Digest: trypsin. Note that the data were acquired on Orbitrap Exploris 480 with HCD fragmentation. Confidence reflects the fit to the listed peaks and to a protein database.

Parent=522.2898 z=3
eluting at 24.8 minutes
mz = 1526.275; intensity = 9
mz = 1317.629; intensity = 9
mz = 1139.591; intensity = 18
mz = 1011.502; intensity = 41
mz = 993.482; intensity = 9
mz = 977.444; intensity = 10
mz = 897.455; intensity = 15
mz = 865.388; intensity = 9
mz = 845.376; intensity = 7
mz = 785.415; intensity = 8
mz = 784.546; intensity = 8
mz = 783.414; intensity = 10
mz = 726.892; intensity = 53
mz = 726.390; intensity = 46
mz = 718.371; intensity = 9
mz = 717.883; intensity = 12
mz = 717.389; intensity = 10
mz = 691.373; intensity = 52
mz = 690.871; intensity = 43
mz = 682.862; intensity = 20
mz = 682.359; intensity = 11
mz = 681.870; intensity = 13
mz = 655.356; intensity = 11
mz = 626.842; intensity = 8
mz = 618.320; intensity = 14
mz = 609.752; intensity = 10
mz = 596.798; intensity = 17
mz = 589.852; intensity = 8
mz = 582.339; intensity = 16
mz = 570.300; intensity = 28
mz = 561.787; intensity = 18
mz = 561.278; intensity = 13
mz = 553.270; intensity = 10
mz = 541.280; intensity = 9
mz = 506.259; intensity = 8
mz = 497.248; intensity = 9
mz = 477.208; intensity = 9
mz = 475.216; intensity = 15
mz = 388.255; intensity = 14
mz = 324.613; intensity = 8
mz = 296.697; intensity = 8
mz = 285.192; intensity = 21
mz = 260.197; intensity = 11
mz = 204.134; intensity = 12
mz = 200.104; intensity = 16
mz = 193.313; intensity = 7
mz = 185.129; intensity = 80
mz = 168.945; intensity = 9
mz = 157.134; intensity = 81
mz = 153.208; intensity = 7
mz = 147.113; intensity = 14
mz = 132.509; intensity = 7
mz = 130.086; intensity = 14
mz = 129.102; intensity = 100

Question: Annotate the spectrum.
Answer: [(147.113, "y1+ +K"), (260.197, "y2+ +L"), (388.255, "y3+ +Q"), (582.339, "y5+ +GH"), (783.414, "y7+ +SN"), (897.455, "y8+ +N"), (1011.502, "y9+ +N"), (1139.591, "y10+ +K"), (570.300, "y10++"), (626.842, "y11++ +I"), (655.356, "y12++ +G"), (690.871, "y13++ +A"), (726.390, "y14++ +A"), (185.129, "b2+ +IA"), (129.102, "y1-H2O+"), (130.086, "y1-NH3+"), (993.482, "y9-H2O+"), (497.248, "y9-H2O++"), (561.787, "y10-NH3++"), (681.870, "y13-H2O++"), (682.359, "y13-NH3++"), (717.389, "y14-H2O++"), (717.883, "y14-NH3++"), (157.134, "a2+"), (200.104, "int AAG"), (691.373, "y13++ M+1"), (726.892, "y14++ M+1")]

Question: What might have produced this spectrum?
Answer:
#1 IAAGIKNNSNGHQLK: secure